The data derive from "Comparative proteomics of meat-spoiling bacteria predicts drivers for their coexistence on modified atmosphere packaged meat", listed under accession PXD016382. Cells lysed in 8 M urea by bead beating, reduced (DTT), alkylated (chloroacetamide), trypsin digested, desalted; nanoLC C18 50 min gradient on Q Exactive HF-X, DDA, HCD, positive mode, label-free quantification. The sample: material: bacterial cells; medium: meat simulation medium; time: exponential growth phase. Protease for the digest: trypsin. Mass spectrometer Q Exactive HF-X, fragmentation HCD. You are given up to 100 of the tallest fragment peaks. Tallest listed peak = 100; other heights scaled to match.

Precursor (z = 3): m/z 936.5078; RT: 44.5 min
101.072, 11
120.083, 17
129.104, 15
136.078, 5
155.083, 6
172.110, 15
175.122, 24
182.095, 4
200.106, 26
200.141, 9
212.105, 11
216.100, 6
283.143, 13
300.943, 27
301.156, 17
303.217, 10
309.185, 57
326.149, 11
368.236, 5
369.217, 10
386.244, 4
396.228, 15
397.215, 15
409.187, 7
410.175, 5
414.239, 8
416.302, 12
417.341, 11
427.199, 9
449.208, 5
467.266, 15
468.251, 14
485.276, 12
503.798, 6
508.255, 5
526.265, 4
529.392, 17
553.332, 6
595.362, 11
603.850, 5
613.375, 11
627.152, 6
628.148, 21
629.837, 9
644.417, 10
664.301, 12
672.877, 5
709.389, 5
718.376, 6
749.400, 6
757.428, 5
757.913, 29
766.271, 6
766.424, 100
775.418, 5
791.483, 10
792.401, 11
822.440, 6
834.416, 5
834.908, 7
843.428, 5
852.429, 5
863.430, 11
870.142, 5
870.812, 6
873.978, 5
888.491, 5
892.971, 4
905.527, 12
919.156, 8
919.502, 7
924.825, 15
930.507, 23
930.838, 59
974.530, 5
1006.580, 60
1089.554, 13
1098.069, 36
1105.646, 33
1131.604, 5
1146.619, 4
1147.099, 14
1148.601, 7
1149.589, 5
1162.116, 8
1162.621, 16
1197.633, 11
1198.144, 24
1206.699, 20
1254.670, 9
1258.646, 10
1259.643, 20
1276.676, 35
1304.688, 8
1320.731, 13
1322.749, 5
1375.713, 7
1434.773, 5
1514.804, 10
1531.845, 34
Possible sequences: {"QATIAKPTYSSQPNNTVTNFDILKR": "99%"}
Modified residues: none
Calculated monoisotopic mass: 2806.4614 Da
Mass error: +14.3 ppm
Share of listed intensity explained: 76%
Bond coverage: 21 of 24
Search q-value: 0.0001
Source protein: Cell cycle protein GpsB (gpsB, A0A2R8A0F2)
Residues: 66-90
Stretches of unproven order: Q1-A2, P7-Y9
Fragment assignments: 175.12 -> y1, 303.22 -> y2, 416.30 -> y3, 529.39 -> y4, 644.42 -> y5, 791.48 -> y6, 905.53 -> y7, 1006.58 -> y8, 503.80 -> y8++, 1105.65 -> y9, 553.33 -> y9++, 1206.70 -> y10, 603.85 -> y10++, 1320.73 -> y11, 1434.77 -> y12, 1531.85 -> y13, 766.42 -> y13++, 873.98 -> y15++, 1098.07 -> y19++, 1162.12 -> y20++, 1197.63 -> y21++, 1304.69 -> y23++, 870.14 -> y23+++, 200.11 -> b2, 301.16 -> b3, 414.24 -> b4, 485.28 -> b5, 613.38 -> b6, 974.53 -> b9, 1148.60 -> b11, 1276.68 -> b12, 200.14 -> y3-NH3++, 888.49 -> y7-NH3, 709.39 -> y12-NH3++, 1514.80 -> y13-NH3, 757.43 -> y13-H2O++, 757.91 -> y13-NH3++, 1089.55 -> y19-NH3++, 182.10 -> b2-H2O, 283.14 -> b3-H2O, 396.23 -> b4-H2O, 397.22 -> b4-NH3, 467.27 -> b5-H2O, 468.25 -> b5-NH3, 595.36 -> b6-H2O, 1258.65 -> b12-H2O, 1259.64 -> b12-NH3, 629.84 -> b12-H2O++, 792.40 -> b15-H2O++, 843.43 -> b16-NH3++, 892.97 -> b17-NH3++, 101.07 -> a1, 172.11 -> a2, 386.24 -> a4, 930.51 -> precursor-H2O+++, 930.84 -> precursor-NH3+++, 212.11 -> internal PN, 216.10 -> internal SQ, 326.15 -> internal PNN, 427.20 -> internal SQPN, 449.21 -> internal PTYS, 526.27 -> internal PNNTV, 664.30 -> internal PTYSSQ, 120.08 -> F immonium, 136.08 -> Y immonium, 1162.62 -> y20++ 13C, 1198.14 -> y21++ 13C